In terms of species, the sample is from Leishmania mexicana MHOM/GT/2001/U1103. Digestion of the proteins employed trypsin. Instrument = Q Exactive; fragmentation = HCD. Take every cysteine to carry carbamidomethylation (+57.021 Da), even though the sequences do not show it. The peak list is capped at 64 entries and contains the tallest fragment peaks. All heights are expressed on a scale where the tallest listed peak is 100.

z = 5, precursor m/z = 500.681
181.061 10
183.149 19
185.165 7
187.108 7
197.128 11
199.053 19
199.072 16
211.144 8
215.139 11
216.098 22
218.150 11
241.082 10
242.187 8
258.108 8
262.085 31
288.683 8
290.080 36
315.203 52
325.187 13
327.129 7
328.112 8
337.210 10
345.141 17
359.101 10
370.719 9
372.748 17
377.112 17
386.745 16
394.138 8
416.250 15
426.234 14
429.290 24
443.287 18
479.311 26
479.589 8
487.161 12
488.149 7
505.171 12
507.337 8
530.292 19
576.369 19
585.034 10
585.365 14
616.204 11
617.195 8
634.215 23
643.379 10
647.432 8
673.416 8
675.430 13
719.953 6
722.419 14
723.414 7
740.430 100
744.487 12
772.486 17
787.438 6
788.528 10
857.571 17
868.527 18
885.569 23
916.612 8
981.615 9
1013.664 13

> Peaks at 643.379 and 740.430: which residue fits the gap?
Between the peaks lies a gap of 97.051, matching proline (P), for which the residue mass is 97.053.

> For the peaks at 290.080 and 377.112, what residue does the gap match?
The two peaks differ by 87.032; this matches serine (S), residue mass 87.032.

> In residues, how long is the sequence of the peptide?
Residue count: 22.

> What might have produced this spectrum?
CESQELPPRKPPVIKPINTPAK
Probability correct: 0.99
Close rivals: -

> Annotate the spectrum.
183.149 (LP-CO internal) | 197.128 (PV internal) | 211.144 (LP internal) | 216.098 (SQ internal) | 218.150 (y2) | 242.187 (IK internal) | 258.108 (QE internal) | 262.085 (a2) | 290.080 (b2) | 315.203 (y3) | 325.187 (PIN internal) | 327.129 (ESQ-H2O internal) | 345.141 (ESQ internal) | 359.101 (b3-H2O) | 370.719 (y7++) | 377.112 (b3) | 416.250 (y4) | 426.234 (PINT internal) | 479.311 (PPRK internal) | 487.161 (b4-H2O) | 488.149 (b4-NH3) | 505.171 (b4) | 530.292 (y5) | 585.034 (y16+++) | 585.365 (y16+++ iso1) | 616.204 (b5-H2O) | 634.215 (b5) | 643.379 (y6) | 673.416 (PPRKPP internal) | 675.430 (PRKPPV internal) | 722.419 (y7-H2O) | 740.430 (y7) | 868.527 (y8) | 981.615 (y9)